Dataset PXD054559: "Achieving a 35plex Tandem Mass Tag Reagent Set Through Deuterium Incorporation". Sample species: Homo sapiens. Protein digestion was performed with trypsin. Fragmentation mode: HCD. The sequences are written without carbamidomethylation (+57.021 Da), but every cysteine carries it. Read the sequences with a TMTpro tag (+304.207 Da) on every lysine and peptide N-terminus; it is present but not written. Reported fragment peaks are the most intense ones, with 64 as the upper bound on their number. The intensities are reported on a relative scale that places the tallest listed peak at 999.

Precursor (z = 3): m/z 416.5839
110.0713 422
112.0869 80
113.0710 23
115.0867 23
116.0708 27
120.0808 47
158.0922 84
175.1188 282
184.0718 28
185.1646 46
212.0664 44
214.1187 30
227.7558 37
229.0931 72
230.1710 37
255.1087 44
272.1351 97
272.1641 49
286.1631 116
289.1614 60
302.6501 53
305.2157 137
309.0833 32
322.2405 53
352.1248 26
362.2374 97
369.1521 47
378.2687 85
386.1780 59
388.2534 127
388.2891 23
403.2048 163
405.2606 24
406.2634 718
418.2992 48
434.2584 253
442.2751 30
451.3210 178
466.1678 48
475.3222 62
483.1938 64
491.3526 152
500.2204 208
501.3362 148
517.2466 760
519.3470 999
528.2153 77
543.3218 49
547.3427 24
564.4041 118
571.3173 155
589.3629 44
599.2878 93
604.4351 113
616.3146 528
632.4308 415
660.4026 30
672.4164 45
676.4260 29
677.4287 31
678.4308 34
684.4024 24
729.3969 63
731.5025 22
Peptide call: TLLVNNNR
Probability correct: 0.99
Calculated monoisotopic mass: 1246.7318 Da
Matched intensity: 66%
Protein match: U2 small nuclear ribonucleoprotein A' (SNRPA1, P09661)
Precursor neutral mass: 1246.730 Da
Peak identities:
110.0713 422 n/a
112.0869 80 imm R-17
113.0710 23 n/a
115.0867 23 n/a
116.0708 27 n/a
120.0808 47 n/a
158.0922 84 y1-17
175.1188 282 y1
184.0718 28 n/a
185.1646 46 n/a
212.0664 44 n/a
214.1187 30 int(VN)
227.7558 37 n/a
229.0931 72 int(NN)
230.1710 37 n/a
255.1087 44 n/a
272.1351 97 y2-17
272.1641 49 n/a
286.1631 116 n/a
289.1614 60 y2
302.6501 53 n/a
305.2157 137 whole tag
309.0833 32 n/a
322.2405 53 n/a
352.1248 26 n/a
362.2374 97 n/a
369.1521 47 n/a
378.2687 85 a1
386.1780 59 y3-17
388.2534 127 n/a
388.2891 23 n/a
403.2048 163 y3
405.2606 24 n/a
406.2634 718 b1
418.2992 48 n/a
434.2584 253 n/a
442.2751 30 n/a
451.3210 178 n/a
466.1678 48 n/a
475.3222 62 n/a
483.1938 64 n/a
491.3526 152 a2
500.2204 208 y4-17
501.3362 148 b2-18
517.2466 760 y4
519.3470 999 b2
528.2153 77 n/a
543.3218 49 n/a
547.3427 24 n/a
564.4041 118 n/a
571.3173 155 n/a
589.3629 44 n/a
599.2878 93 y5-17
604.4351 113 a3
616.3146 528 y5
632.4308 415 b3
660.4026 30 n/a
672.4164 45 n/a
676.4260 29 n/a
677.4287 31 n/a
678.4308 34 n/a
684.4024 24 n/a
729.3969 63 y6
731.5025 22 b4